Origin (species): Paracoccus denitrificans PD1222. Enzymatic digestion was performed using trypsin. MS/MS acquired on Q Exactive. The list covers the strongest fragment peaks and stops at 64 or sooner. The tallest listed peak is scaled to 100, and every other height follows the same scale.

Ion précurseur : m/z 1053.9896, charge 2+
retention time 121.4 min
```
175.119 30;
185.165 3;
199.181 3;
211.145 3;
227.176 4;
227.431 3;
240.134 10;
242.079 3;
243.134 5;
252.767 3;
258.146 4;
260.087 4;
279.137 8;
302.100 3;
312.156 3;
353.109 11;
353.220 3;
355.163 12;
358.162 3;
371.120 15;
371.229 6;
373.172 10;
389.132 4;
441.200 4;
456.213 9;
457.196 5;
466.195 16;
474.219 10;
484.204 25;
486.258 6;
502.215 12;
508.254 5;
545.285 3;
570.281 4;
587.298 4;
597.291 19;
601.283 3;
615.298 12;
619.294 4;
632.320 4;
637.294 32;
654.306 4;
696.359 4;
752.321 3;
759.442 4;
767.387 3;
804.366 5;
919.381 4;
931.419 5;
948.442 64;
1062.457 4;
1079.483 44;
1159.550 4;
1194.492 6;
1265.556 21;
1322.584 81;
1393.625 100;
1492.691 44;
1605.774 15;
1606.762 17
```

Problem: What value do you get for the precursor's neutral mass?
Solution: The calculation (m/z − 1.00728) × 2 returns 2105.965 Da.

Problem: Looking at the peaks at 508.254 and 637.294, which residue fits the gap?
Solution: The step is 129.040; glutamate (E) has residue mass 129.043 and matches it.

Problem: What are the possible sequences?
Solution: EDGSLLVAGWMPVDEFADR
Match probability: 99%

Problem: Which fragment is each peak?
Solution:
  175.119 y1
  199.181 internal LL-CO
  227.176 internal LL
  240.134 internal GSL-H2O
  242.079 internal DGS-H2O
  258.146 internal GSL
  260.087 internal DGS
  302.100 b3
  312.156 internal PVD
  371.120 b4-H2O
  371.229 internal GSLL
  373.172 internal DGSL
  389.132 b4
  441.200 internal PVDE
  474.219 a5
  484.204 b5-H2O
  502.215 b5
  508.254 y4
  597.291 b6-H2O
  615.298 b6
  637.294 y5
  696.359 b7-H2O
  752.321 y6
  767.387 b8-H2O
  931.419 y8-NH3
  948.442 y8
  1062.457 y9-NH3
  1079.483 y9
  1159.550 b11
  1265.556 y10
  1322.584 y11
  1393.625 y12
  1492.691 y13
  1605.774 y14

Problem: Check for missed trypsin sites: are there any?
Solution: Count: 0.

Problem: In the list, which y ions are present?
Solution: y1, y4, y5, y6, y8, y9, y10, y11, y12, y13 and y14.

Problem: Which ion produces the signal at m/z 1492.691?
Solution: The ion observed at m/z 1492.691 is y13. It represents the last 13 residues (VAGWMPVDEFADR), charge 1+.

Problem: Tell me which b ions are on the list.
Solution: b3, b4, b5, b6 and b11.